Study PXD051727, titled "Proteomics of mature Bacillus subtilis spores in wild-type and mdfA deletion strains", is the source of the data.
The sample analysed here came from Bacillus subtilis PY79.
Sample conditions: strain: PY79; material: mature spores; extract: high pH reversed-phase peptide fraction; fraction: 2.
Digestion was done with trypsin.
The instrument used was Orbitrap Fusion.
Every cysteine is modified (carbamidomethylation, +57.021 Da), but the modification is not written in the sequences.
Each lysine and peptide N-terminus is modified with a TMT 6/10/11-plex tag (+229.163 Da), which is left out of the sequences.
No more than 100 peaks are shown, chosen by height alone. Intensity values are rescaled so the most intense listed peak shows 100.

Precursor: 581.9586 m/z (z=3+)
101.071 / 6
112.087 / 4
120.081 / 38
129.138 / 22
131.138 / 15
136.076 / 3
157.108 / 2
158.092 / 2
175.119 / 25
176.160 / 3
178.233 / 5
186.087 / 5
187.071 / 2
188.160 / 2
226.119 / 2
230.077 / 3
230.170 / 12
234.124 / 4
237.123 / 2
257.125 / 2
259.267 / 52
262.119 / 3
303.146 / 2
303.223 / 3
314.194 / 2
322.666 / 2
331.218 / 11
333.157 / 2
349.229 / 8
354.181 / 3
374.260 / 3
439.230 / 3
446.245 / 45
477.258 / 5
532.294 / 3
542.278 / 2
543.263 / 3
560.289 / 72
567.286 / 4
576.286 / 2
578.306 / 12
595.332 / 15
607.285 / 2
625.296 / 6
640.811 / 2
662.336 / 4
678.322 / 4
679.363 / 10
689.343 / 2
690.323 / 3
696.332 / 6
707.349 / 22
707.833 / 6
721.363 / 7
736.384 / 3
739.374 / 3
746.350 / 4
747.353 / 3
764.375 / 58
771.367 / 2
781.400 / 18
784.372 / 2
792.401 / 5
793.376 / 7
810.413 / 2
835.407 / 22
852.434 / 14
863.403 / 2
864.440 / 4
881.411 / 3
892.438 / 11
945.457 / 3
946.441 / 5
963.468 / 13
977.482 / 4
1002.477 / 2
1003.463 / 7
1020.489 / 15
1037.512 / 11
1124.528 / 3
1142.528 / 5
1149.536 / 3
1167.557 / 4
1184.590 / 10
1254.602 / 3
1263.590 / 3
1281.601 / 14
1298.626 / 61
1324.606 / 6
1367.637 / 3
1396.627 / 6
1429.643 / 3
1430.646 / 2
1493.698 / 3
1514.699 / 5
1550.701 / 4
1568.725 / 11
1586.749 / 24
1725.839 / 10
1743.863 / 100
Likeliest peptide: TN[Deamidated]NFGQAGETYRR (99%)
Calculated mass: 1742.8539 Da; Backbone bonds with an ion: 10 of 12; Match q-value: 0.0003; Taxon: Bacillus subtilis; Measured neutral mass: 1742.854 Da
Matched peaks:
101.07 imm(Q)
112.09 imm(R-NH3)
120.08 imm(F)
129.14 reporter ion
131.14 reporter ion
136.08 imm(Y)
157.11 y1-H2O
158.09 y1-NH3
175.12 y1
186.09 int. GQ
187.07 int. GE
230.08 int. N[Deamidated]N
230.17 cleaved tag
234.12 int. NF-CO
257.13 int. GQA
262.12 int. NF
303.22 a1
314.19 y2-NH3
331.22 b1
333.16 int. FGQ
354.18 y5-NH3²⁺
446.25 b2
477.26 y3-NH3
532.29 a3
542.28 b3-H2O
543.26 b3-NH3
560.29 b3
576.29 prec-NH3³⁺
578.31 y4-NH3
595.33 y4
640.81 y11-H2O²⁺
679.36 a4
689.34 b4-H2O
690.32 b4-NH3
707.35 b4
736.38 a5
764.38 b5
781.40 y6
835.41 y7-NH3
852.43 y7
864.44 a6
892.44 b6
945.46 b7-H2O
946.44 b7-NH3
963.47 b7
1002.48 b8-H2O
1003.46 b8-NH3
1020.49 b8
1037.51 y9
1149.54 b9
1167.56 y10-NH3
1184.59 y10
1281.60 y11-NH3
1298.63 y11
1396.63 b11-NH3
1743.86 prec